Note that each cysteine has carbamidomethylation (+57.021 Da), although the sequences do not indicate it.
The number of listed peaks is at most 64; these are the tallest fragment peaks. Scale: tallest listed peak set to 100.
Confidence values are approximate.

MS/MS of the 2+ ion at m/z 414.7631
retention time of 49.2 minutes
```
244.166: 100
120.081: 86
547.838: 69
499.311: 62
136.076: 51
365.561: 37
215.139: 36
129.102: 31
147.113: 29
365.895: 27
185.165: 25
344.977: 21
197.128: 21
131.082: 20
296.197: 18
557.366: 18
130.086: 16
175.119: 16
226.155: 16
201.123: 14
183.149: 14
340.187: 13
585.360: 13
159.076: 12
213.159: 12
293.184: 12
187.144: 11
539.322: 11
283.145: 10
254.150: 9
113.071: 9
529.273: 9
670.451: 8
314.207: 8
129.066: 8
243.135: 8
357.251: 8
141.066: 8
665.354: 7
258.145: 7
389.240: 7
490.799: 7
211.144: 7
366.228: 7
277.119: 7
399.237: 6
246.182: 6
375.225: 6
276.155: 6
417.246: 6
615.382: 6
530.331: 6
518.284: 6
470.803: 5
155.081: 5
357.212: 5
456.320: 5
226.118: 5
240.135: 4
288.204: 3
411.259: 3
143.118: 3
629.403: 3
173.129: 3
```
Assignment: GTLTVIPK, 99%
PTMs: none | Molecular formula: C38H69N9O11 | Precursor mass error: -0.0 ppm | Share of listed intensity explained: 31% | Bonds covered: 6 of 7 | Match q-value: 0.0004 | Protein's organism: Solanum lycopersicum | Order taken from the database: G1-T2
Labelled peaks:
- y1, 147.113
- y2, 244.166
- y3, 357.251
- y4, 456.320
- y5, 557.366
- y6, 670.451
- b2, 159.076
- b6, 585.360
- y1-H2O, 129.102
- y1-NH3, 130.086
- y2-H2O, 226.155
- b2-H2O, 141.066
- b3-H2O, 254.150
- a2, 131.082
- int(LTV-H2O), 296.197
- int(LTV), 314.207
- int(TVIP), 411.259

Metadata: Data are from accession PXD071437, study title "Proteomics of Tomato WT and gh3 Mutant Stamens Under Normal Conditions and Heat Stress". The sample comes from Solanum lycopersicum. Conditions of this sample: strain: Micro-Tom; material: stamens from 10 mm floral buds. Proteins were subjected to digestion with trypsin. Acquired on Q Exactive.